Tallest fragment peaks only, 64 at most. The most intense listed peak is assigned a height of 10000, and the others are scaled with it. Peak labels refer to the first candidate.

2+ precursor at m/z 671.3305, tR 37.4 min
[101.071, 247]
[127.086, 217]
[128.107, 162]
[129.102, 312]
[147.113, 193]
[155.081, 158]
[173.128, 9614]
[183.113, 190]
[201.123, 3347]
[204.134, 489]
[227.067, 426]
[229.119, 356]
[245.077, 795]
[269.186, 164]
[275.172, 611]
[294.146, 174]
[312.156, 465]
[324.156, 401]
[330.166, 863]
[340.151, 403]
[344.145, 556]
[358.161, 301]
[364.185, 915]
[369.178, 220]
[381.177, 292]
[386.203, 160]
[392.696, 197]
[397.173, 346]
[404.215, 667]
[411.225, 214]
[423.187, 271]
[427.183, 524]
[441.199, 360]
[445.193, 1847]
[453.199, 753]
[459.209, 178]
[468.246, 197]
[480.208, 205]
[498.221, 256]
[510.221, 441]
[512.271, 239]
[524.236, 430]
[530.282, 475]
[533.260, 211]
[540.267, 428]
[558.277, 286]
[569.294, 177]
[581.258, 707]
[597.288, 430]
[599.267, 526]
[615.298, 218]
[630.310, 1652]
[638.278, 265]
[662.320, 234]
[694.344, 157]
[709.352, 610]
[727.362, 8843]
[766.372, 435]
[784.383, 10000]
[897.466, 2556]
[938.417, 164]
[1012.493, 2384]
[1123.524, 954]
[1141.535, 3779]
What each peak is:
y1 +K	147.113
y2 +G	204.134
y3 +A	275.172
y4 +E	404.215
y5 +E	533.260
y6 +P	630.310
y7 +P	727.362
y7^2	364.185
y8 +G	784.383
y8^2	392.696
y9 +L	897.466
y10 +D	1012.493
y11 +E	1141.535
b2 +TV	201.123
b3 +E	330.166
b4 +D	445.193
b5 +L	558.277
b6 +G	615.298
y1-H2O	129.102
y4-H2O	386.203
y7-H2O	709.352
y8-H2O	766.372
y11-H2O	1123.524
b2-H2O	183.113
b3-H2O	312.156
b4-H2O	427.183
b5-H2O	540.267
b6-H2O	597.288
b7-H2O	694.344
a2	173.128
a5	530.282
prec-H2O^2	662.320
internal GP-CO	127.086
internal GP	155.081
internal ED-H2O	227.067
internal VE	229.119
internal ED	245.077
internal PPE	324.156
internal EDL-H2O	340.151
internal VED	344.145
internal EDL	358.161
internal GPPE	381.177
internal PPEE	453.199
internal PPEEA	524.236
internal PPEEAG	581.258
Suggested sequence: TVEDLGPPEEAGK
Estimated probability: 99%
Matched intensity: 93%
Cleavages seen: 11 of 12
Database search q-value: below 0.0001
Protein match: PsbP domain-containing protein 1 (KIW84_030677, A0A9D5AUA0)
Protein positions: 124-136
Species: Pisum sativum
Residues the ladder does not order: T1-V2

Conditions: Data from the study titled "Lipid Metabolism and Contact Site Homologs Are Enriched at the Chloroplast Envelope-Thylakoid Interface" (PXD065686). The biological material was derived from Lathyrus oleraceus. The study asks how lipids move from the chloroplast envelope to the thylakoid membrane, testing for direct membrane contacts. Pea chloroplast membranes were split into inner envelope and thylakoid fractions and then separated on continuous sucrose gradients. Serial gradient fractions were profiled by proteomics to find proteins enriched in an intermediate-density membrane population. Recorded for this sample: material: chloroplast membrane fraction; extract: sucrose gradient membrane fraction, in-gel tryptic digest. Proteins were subjected to digestion with trypsin. Acquired on Orbitrap Eclipse.